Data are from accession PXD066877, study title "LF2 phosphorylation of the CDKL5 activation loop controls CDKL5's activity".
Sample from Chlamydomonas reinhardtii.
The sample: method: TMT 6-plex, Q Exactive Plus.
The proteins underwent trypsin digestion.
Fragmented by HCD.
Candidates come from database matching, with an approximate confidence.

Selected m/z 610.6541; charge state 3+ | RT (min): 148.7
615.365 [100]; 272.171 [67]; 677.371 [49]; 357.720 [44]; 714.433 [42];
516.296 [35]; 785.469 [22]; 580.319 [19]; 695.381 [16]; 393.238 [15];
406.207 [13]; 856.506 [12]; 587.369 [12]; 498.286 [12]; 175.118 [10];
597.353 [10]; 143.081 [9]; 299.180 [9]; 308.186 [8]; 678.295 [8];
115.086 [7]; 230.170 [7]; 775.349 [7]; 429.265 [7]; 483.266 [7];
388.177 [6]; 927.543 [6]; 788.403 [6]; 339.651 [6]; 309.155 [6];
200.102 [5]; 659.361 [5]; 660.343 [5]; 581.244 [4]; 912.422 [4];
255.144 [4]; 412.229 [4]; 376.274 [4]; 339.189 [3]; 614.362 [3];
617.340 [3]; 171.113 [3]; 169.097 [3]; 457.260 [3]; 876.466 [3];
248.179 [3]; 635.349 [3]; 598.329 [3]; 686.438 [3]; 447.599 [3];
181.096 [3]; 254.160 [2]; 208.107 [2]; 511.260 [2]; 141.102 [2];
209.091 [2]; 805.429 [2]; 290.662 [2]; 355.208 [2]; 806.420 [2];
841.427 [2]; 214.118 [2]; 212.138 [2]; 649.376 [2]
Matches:
1. [TMT6plex]-GAASVVAAAQPPAGT[Phospho]PR (confidence 99%)
Mass error: +0.3 ppm; Intensity explained: 75%; Backbone bonds with an ion: 12 of 16; Protein match: Uncharacterized protein (CHLRE_01g012800v5, A8HPD5); Position in protein: 21-37; Species: Chlamydomonas reinhardtii; Observed mass: 1828.940 Da; Order taken from the database: G1-A3, A13-T15
Ion assignments:
m/z 115.086: int AA-CO
m/z 141.102: int PA-CO
m/z 143.081: int AA
m/z 169.097: int PA
m/z 171.113: int VA
m/z 175.118: y1
m/z 200.102: int AQ
m/z 214.118: int AAA
m/z 230.170: tag ion
m/z 254.160: y2-H2O
m/z 255.144: y2-NH3
m/z 272.171: y2
m/z 290.662: y6-H3PO4++
m/z 339.189: y7-H3PO4++
m/z 339.651: y6++
m/z 355.208: y3-H3PO4
m/z 388.177: y7++
m/z 412.229: y4-H3PO4
m/z 429.265: b3
m/z 483.266: y5-H3PO4
m/z 498.286: b4-H2O
m/z 516.296: b4
m/z 580.319: y6-H3PO4
m/z 581.244: y5
m/z 587.369: a5
m/z 597.353: b5-H2O
m/z 615.365: b5
m/z 677.371: y7-H3PO4
m/z 678.295: y6
m/z 686.438: a6
m/z 714.433: b6
m/z 775.349: y7
m/z 785.469: b7
m/z 805.429: y8-H3PO4
m/z 856.506: b8
m/z 876.466: y9-H3PO4
m/z 927.543: b9